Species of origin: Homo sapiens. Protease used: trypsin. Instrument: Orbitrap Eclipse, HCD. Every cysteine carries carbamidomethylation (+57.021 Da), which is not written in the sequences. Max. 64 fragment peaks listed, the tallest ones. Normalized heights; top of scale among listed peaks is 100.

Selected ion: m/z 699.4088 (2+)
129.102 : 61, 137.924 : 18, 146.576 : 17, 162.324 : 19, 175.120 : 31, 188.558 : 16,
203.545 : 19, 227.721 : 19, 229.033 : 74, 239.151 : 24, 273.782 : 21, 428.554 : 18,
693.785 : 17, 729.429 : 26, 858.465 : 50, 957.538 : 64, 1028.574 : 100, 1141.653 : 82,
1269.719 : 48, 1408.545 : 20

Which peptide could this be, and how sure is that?
KQIAVEAQEILR (99%)

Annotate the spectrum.
y9+ 1028.574 | y10+ 1141.653 | y8+ 957.538 | y7+ 858.465 | y11+ 1269.719 | y1+ 175.120 | y6+ 729.429 | b2-H2O+ 239.151